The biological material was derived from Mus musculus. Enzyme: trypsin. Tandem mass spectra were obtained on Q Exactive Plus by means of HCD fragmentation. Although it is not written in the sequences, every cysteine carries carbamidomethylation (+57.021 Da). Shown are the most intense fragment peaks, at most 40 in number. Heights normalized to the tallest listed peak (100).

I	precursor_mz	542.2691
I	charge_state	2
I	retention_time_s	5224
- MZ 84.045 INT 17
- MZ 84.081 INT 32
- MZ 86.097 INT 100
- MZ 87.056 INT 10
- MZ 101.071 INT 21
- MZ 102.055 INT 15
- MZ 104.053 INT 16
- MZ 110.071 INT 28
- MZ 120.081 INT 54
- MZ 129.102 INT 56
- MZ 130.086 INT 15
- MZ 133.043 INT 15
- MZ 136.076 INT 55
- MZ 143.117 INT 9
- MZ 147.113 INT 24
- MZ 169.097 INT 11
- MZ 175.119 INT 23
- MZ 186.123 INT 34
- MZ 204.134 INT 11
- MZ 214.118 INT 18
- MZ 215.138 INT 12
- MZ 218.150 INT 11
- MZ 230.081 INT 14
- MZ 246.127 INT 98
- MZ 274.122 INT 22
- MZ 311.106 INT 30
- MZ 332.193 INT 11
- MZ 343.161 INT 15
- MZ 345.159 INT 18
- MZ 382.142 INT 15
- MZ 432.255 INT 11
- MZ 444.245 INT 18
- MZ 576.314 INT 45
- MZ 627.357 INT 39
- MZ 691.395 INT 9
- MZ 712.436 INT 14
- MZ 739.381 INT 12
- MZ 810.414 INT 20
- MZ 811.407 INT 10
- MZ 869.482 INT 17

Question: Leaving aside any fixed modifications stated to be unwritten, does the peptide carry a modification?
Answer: No, nothing to report.

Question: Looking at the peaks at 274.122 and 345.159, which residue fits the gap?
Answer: A gap of 71.037 fits alanine (A), residue mass 71.037.

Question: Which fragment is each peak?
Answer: 84.081 -> immonium K-17; 86.097 -> immonium L/I; 87.056 -> immonium N; 120.081 -> immonium F; 129.102 -> y1-18; 130.086 -> y1-17; 133.043 -> a1; 136.076 -> immonium Y; 147.113 -> y1; 218.150 -> y2; 246.127 -> a2; 274.122 -> b2; 332.193 -> y3; 345.159 -> b3; 576.314 -> y5; 739.381 -> y6; 810.414 -> y7

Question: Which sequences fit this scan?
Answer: CIAYPFNAK (almost certain)

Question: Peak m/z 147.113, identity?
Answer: Ion: y1. m/z: 147.113. Corresponds to the last residue (K), charge 1+.

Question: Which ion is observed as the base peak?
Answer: The peak at m/z 86.097 comes from immonium L/I, that is, the immonium ion of leucine or isoleucine.